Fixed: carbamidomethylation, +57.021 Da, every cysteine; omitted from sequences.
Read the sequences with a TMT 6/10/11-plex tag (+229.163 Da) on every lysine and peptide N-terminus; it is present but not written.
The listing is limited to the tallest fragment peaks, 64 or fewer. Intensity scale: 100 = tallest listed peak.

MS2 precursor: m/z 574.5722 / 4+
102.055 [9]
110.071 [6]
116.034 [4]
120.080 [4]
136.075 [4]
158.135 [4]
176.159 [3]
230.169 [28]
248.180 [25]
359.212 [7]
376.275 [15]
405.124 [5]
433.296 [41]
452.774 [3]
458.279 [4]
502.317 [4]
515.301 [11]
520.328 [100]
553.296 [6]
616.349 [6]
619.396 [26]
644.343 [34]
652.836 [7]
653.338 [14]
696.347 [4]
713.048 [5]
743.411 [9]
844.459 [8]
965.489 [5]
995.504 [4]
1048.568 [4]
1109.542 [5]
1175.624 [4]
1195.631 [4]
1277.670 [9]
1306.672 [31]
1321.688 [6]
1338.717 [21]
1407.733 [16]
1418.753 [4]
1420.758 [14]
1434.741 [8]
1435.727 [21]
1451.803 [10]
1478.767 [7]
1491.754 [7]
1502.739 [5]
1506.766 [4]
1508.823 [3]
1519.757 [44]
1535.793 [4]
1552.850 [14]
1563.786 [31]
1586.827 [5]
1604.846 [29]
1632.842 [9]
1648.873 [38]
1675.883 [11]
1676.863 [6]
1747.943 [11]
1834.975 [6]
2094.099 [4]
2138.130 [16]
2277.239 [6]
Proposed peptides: not identified
Precursor neutral mass: 2294.260 Da

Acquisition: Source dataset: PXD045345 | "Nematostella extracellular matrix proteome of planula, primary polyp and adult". The sample derives from Nematostella vectensis. Conditions of this sample: material: decellularized mesoglea (extracellular matrix). Enzyme: trypsin. Instrument of acquisition: Q Exactive.